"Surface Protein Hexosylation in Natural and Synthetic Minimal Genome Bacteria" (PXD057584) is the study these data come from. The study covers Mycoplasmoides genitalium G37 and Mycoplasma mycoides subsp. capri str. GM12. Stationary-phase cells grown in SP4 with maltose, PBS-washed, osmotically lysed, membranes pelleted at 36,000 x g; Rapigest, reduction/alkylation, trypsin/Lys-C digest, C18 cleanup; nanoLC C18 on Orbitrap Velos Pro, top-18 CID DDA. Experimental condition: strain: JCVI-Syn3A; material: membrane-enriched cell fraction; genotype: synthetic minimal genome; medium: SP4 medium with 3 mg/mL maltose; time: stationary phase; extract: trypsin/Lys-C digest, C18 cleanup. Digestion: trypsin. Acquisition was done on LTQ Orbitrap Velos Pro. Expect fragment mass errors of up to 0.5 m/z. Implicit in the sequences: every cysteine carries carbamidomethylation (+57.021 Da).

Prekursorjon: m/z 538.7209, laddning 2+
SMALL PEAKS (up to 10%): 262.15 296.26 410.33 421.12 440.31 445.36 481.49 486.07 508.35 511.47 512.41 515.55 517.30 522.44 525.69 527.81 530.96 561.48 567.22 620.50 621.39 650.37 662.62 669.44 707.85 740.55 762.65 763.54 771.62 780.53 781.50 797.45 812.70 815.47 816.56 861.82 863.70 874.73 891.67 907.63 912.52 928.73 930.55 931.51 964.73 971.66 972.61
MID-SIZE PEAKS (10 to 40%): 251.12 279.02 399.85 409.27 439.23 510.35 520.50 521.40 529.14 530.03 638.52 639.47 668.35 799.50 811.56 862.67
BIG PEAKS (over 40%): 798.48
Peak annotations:
y2	262.15
y3	409.27
y4	510.35
y5	638.52
y6	798.48
y6^2	399.85
y7^2	481.49
b2	279.02
b3	439.23
b4	567.22
b5	668.35
b6	815.47
b7	930.55
y5-H2O	620.50
y5-NH3	621.39
y6-H2O	780.53
y6-NH3	781.50
b3-H2O	421.12
b5-H2O	650.37
b6-H2O	797.45
b7-H2O	912.52
a2	251.12
prec-H2O^2	530.03
y3 M+1	410.33
b3 M+1	440.31
y4 M+1	511.47
y5 M+1	639.47
b5 M+1	669.44
y6 M+1	799.50
b6 M+1	816.56
b7 M+1	931.51
Best candidate: DYCQTFDK, 99%
PTMs: only the fixed ones | Calculated mass: 1075.4281 Da | Explained intensity: 70% | Bond coverage: 7 of 7 | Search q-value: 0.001 | From protein: Glycerol kinase (glpK, Q6MTY7) | Location: 112-119 | Order taken from the database: none